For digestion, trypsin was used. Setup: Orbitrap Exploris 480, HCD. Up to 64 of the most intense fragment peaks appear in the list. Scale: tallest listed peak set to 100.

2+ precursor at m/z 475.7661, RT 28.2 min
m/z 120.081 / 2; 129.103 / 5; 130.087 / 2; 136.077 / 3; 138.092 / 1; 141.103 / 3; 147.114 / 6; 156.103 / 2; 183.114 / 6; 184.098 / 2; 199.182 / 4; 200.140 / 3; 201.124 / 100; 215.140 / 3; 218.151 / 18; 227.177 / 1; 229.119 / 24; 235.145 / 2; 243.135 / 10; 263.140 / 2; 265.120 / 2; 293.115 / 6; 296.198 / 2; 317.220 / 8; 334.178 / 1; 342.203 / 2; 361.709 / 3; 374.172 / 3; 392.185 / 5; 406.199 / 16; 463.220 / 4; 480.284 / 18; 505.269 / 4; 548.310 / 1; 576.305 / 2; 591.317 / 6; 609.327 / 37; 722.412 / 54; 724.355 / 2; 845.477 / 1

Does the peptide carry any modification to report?
The answer is no.

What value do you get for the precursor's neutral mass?
949.518 Da, calculated as (m/z − 1.00728) × 2.

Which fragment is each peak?
129.103 is y_1-H2O, 130.087 is y_1-NH3, 136.077 is imm Y, 147.114 is y_1, 199.182 is LI-CO internal, 200.140 is y_2-H2O, 201.124 is a_2, 215.140 is IE-CO internal, 218.151 is y_2, 227.177 is LI internal, 229.119 is b_2, 235.145 is YV-CO internal, 243.135 is IE internal, 263.140 is YV internal, 265.120 is EY-CO internal, 293.115 is EY internal, 317.220 is y_3, 334.178 is YVA internal, 342.203 is b_3, 361.709 is y_6++, 374.172 is EYV-H2O internal, 392.185 is EYV internal, 406.199 is IEY internal, 463.220 is EYVA internal, 480.284 is y_4, 505.269 is IEYV internal, 591.317 is y_5-H2O, 609.327 is y_5, 722.412 is y_6

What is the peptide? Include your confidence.
DLIEYVAK (confidence 0.99)

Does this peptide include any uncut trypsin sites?
No, none.

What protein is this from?
RNA-binding protein KhpA (khpA, A0A4P6HHH5, Solidesulfovibrio carbinolicus), residues 4 to 11.

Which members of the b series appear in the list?
b2 and b3.

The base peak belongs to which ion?
That's a_2 at m/z 201.124, in other words the first 2 residues (DL), charge 1+, minus CO.